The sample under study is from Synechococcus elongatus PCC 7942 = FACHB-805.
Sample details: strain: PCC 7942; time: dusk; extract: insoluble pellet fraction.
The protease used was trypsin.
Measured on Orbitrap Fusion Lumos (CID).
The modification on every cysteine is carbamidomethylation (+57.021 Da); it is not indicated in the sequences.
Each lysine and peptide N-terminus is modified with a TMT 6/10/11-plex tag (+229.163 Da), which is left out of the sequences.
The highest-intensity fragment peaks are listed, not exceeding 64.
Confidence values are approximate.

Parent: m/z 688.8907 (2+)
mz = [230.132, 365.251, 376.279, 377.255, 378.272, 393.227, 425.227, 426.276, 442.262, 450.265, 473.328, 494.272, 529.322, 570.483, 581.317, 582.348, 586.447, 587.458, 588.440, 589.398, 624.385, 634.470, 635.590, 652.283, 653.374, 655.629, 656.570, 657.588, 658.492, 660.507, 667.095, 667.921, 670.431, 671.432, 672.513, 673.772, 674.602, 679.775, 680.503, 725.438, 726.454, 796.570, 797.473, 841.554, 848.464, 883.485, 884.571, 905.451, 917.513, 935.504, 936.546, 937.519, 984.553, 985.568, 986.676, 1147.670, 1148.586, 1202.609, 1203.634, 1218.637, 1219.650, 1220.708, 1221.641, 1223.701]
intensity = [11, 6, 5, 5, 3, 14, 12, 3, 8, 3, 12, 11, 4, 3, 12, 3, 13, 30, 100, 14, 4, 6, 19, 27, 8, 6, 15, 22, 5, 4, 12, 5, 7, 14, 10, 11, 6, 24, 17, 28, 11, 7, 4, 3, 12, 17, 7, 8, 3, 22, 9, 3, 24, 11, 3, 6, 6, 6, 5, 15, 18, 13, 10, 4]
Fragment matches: [(442.262, "y4"), (529.322, "y5"), (725.438, "y7"), (883.485, "y9"), (984.553, "y10"), (393.227, "b1"), (494.272, "b2"), (581.317, "b3"), (848.464, "b6"), (935.504, "b7"), (917.513, "b7-H2O"), (365.251, "a1"), (985.568, "y10 isotope")]
Putative IDs:
* YTSAPVSPGLR (prob. 0.99)
Modifications: only the fixed ones
Mass error: +0.4 ppm
Intensity explained: 23%
Bond coverage: 6 of 10
Source protein: DUF3769 domain-containing protein (Synpcc7942_1706, Q31MI3)
Organism: Synechococcus elongatus
Residues whose order the peaks leave open: P5-V6, P8-R11